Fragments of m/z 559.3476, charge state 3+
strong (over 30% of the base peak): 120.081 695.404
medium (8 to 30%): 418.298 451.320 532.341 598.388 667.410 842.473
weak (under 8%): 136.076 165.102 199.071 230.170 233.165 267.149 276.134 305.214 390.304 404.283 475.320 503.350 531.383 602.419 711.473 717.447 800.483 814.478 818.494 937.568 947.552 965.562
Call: [+304.2071]-LIADTFLFK[+304.2071]
Conf.: 99%
Close rivals: n/a
Mods: a TMTpro tag on the N-terminus and a TMTpro tag on K9 | Molecular formula: C69[13C]14H132N12[15N]4O19 | Monoisotopic mass: 1675.0206 Da | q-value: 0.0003 | Organism: Python bivittatus | Observed mass: 1675.021 Da | Order not shown by the fragments: none
Assigned peaks:
mz,ion
451.320,y1 +K[+304.2071]
598.388,y2 +F
711.473,y3 +L
418.298,b1 +[+304.2071]-L
531.383,b2 +I
602.419,b3 +A
717.447,b4 +D
818.494,b5 +T
965.562,b6 +F
800.483,b5-H2O
947.552,b6-H2O
390.304,a1
937.568,a6
120.081,F immonium
305.214,tag ion

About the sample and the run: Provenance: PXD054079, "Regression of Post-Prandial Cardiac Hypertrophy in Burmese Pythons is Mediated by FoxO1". Sample species: Python bivittatus. Sample details: material: heart ventricle tissue; mixed: pooled feeding timepoints (TMT multiplex). The proteins underwent trypsin digestion. Instrument | Q Exactive HF-X. The peak lists were processed by MaxQuant, which moves fragments of known charge to their 1+ m/z.